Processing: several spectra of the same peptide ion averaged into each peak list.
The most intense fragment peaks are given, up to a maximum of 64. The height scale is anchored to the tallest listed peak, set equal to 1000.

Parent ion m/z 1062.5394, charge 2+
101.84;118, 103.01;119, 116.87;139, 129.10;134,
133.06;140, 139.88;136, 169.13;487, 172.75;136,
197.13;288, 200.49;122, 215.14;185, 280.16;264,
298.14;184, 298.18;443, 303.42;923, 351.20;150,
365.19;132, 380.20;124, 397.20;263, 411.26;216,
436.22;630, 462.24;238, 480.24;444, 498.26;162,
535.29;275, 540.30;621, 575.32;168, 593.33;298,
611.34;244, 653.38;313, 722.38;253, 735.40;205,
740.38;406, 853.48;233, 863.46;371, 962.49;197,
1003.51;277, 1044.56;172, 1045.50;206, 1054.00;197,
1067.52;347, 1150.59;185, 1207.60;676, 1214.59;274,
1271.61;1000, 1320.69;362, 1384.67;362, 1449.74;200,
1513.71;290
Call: EAPVTLEIGFGM[Oxidation]GASLVAM[Oxidation]AK
Certainty: 99%
Modified residues: oxidation on M12 and oxidation on M19 | Chemical formula: C93H154N22O30S2 | Theoretical neutral mass: 2123.0643 Da | Intensity explained: 80% | Backbone bonds with an ion: 14 of 20 | Source protein: tRNA (guanine-N(7)-)-methyltransferase (trmB, P0A8I5) | Location: 63-83 | Organism: Escherichia coli
Matched peaks: 1271.61 -> y13 | 1207.60 -> y13-CH4SO | 436.22 -> y4 | 540.30 -> internal PVTLE | 169.13 -> internal PV-CO | 480.24 -> b5-H2O | 298.18 -> internal PVT | 740.38 -> b7 | 863.46 -> y9 | 1320.69 -> y14-CH4SO | 1384.67 -> y14 | 1067.52 -> y11 | 653.38 -> internal PVTLEI | 593.33 -> b6-H2O | 1513.71 -> y15 | 197.13 -> internal PV | 1003.51 -> y11-CH4SO | 535.29 -> y5 | 1214.59 -> y12 | 280.16 -> internal PVT-H2O | 397.20 -> b4 | 722.38 -> b7-H2O | 611.34 -> b6 | 853.48 -> b8 | 411.26 -> internal PVTL | 735.40 -> y7 | 1449.74 -> y15-CH4SO | 962.49 -> y19^2+ | 1054.00 -> prec-NH3^2+ | 1150.59 -> y12-CH4SO | 215.14 -> internal TL | 298.14 -> b3 | 498.26 -> b5 | 129.10 -> y1-H2O | 365.19 -> y3

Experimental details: Biological source: Escherichia coli. For these spectra the fragmentation method was HCD.